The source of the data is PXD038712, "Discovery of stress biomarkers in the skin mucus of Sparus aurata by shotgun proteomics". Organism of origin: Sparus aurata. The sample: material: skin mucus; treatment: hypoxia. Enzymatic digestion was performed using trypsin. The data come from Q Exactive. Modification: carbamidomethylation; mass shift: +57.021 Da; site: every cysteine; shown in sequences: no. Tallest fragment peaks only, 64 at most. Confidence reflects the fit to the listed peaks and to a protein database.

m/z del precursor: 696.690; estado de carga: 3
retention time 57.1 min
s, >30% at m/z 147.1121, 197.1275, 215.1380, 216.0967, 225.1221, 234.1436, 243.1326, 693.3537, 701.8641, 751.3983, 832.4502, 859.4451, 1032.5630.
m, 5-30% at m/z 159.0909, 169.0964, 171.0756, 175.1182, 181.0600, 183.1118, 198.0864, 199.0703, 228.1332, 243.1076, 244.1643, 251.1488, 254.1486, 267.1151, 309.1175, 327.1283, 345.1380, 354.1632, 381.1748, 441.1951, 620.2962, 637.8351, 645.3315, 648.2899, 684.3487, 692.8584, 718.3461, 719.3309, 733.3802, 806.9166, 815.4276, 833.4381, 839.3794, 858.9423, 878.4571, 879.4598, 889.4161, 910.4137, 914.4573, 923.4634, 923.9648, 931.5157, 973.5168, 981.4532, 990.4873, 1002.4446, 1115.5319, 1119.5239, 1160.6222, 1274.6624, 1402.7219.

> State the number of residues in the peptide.
18 residues.

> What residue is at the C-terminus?
That is lysine (K).

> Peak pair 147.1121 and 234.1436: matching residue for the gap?
They sit 87.0315 apart, and that matches serine (S) (residue mass 87.0320).

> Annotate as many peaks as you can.
  147.1121 y1 +K
  234.1436 y2 +S
  620.2962 y5 +RDD
  733.3802 y6 +L
  832.4502 y7 +V
  931.5157 y8 +V
  1032.5630 y9 +T
  1160.6222 y10 +Q
  1274.6624 y11 +N
  637.8351 y11²⁺
  1402.7219 y12 +Q
  701.8641 y12²⁺
  751.3983 y13²⁺ +V
  815.4276 y14²⁺ +Q
  858.9423 y15²⁺ +S
  923.4634 y16²⁺ +E
  243.1326 b2 +EL
  692.8584 y12-H2O²⁺
  693.3537 y12-NH3²⁺
  806.9166 y14-NH3²⁺
  914.4573 y16-H2O²⁺
  225.1221 b2-H2O
  354.1632 b3-H2O
  441.1951 b4-H2O
  910.4137 b8-H2O
  215.1380 a2
  198.0864 int SQ-H2O
  216.0967 int SQ
  228.1332 int QV
  243.1076 int QN
  327.1283 int ESQ-H2O
  345.1380 int ESQ
  859.4451 y15²⁺ iso1
  923.9648 y16²⁺ iso1

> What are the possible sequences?
ELESQVQNQTVVLRDDSK
Confidence in the match: high

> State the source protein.
Keratin, type II cytoskeletal 8 (LOC115577207, A0A671WU88), residues 180 to 197.

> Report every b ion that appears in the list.
b2.